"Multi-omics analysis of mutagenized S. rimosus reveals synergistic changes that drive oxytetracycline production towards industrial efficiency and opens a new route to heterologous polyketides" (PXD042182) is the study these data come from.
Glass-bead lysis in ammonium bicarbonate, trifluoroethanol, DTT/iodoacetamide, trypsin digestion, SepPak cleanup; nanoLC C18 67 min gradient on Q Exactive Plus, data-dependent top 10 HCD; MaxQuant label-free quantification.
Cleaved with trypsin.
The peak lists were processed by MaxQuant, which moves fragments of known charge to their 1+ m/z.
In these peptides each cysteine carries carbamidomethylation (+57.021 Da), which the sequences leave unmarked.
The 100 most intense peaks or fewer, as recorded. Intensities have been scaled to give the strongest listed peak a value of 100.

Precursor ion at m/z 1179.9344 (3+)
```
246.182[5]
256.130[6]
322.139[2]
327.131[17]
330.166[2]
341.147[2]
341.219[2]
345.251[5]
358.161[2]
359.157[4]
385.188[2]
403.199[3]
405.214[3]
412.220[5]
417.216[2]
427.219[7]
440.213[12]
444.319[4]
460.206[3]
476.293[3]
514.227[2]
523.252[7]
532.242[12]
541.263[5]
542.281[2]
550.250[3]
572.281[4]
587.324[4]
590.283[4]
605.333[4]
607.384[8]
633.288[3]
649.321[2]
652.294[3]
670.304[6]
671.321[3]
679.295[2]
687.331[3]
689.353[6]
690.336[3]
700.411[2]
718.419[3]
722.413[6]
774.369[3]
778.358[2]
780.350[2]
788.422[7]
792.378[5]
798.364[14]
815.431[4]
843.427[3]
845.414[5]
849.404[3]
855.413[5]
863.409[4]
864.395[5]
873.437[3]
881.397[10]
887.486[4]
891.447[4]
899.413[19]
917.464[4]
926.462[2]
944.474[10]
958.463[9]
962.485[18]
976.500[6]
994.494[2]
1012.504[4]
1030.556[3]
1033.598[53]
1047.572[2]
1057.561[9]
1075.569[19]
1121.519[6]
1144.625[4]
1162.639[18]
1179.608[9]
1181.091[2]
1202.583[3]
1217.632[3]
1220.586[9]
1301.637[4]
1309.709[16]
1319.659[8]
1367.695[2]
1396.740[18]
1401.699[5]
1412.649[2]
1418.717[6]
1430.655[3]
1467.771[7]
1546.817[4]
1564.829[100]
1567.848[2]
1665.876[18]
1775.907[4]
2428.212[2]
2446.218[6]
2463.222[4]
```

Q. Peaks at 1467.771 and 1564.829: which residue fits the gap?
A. gap=97.058; residue=proline (P); residue mass=97.053

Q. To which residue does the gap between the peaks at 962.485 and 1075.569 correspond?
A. The observed gap, 113.084, agrees with the residue mass of leucine or isoleucine (L/I), 113.084.

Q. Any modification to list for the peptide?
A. No modifications to list.

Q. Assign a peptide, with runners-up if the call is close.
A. LAVGYTLDEIPNDITEQTPASFEPTLDYVVVK
Match confidence: very strong
Competing matches: -

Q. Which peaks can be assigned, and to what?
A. [(246.182, "y_2"), (345.251, "y_3"), (444.319, "y_4"), (607.384, "y_5"), (722.413, "y_6"), (1033.598, "y_9"), (1162.639, "y_10"), (1309.709, "y_11"), (1396.740, "y_12"), (1467.771, "y_13"), (1564.829, "y_14"), (1665.876, "y_15"), (2463.222, "y_22"), (341.219, "b_4"), (605.333, "b_6"), (718.419, "b_7"), (962.485, "b_9"), (1075.569, "b_10"), (1401.699, "b_13"), (1144.625, "y_10-H2O"), (1546.817, "y_14-H2O"), (2446.218, "y_22-NH3"), (587.324, "b_6-H2O"), (700.411, "b_7-H2O"), (815.431, "b_8-H2O"), (944.474, "b_9-H2O"), (1057.561, "b_10-H2O"), (1047.572, "a_10"), (256.130, "internal-PAS"), (322.139, "internal-GYT"), (327.131, "internal-PND"), (330.166, "internal-TLD"), (341.147, "internal-TEQ-H2O"), (358.161, "internal-LDE"), (359.157, "internal-TEQ"), (403.199, "internal-PASF"), (427.219, "internal-PTLD"), (440.213, "internal-IPND"), (460.206, "internal-TEQT"), (532.242, "internal-PASFE"), (541.263, "internal-PNDIT"), (590.283, "internal-PTLDY"), (670.304, "internal-PNDITE"), (689.353, "internal-PTLDYV")]